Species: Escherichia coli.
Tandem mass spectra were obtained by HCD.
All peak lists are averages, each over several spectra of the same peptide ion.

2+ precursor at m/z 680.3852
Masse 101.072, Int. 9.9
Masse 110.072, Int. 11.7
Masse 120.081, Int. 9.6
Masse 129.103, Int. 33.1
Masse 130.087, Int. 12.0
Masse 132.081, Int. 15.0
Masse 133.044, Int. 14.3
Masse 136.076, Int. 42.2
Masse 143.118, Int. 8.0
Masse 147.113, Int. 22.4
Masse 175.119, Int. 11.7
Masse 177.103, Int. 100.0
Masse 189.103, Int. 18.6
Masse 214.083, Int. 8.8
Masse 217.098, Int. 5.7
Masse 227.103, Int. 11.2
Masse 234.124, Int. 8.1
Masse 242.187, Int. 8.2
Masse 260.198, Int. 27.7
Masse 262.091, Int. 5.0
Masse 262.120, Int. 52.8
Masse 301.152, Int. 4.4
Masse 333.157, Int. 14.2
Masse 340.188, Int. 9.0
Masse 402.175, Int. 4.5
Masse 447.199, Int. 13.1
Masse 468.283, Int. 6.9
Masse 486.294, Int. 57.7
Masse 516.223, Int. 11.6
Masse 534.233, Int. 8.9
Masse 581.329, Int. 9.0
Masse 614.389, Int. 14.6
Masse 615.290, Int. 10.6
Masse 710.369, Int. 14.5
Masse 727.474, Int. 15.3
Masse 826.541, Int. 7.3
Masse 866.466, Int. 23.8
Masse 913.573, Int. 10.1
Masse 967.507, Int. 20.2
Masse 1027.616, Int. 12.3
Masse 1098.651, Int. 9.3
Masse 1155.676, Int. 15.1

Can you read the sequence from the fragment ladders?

The 2+ precursor ion, m/z 680.3852, has neutral mass 1358.756 Da.

The y ladder begins at 19.018 (water plus a proton) and is read from the C-terminus:
y1 147.113: +128.095 = K
y2 260.198: +113.085 = L/I
y4 486.294: +226.096 = perhaps E + P (order unknown)
y5 614.389: +128.095 = K
y6 727.474: +113.085 = L/I
y7 826.541: +99.067 = V
y8 913.573: +87.032 = S
y9 1027.616: +114.043 = N
y10 1098.651: +71.035 = A
y11 1155.676: +57.025 = G
From the last y ion to the intact peptide (MH+): 204.09 = perhaps F + G (order unknown)

b ladder (N-terminus first), start = proton (1.007):
b2 262.120: +261.113 = perhaps F + N (order unknown)
b3 333.157: +71.037 = A
b4 447.199: +114.042 = N
b5 534.233: +87.034 = S

What the steps support is {204.09}GANSVLK{226.096}LK; they leave the rest open. Leu and Ile weigh the same, so both are written L.

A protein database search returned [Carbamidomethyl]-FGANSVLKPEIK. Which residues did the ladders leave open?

204.09: [Carbamidomethyl]-F, 204.090 by calculation
226.096: PE, 226.095 by calculation
The whole peptide comes to 1358.756 Da, against 1358.756 measured.

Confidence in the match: almost certain, 99%
Fragment annotation:
120.081 imm F
129.103 y1-H2O
130.087 y1-NH3
147.113 y1
177.103 a1
227.103 internal PE
234.124 a2
242.187 y2-H2O
260.198 y2
262.120 b2
301.152 internal NSV
333.157 b3
340.188 internal PEI
447.199 b4
468.283 y4-H2O
486.294 y4
516.223 b5-H2O
534.233 b5
614.389 y5
615.290 b6-H2O
727.474 y6
826.541 y7
913.573 y8
1027.616 y9
1098.651 y10
1155.676 y11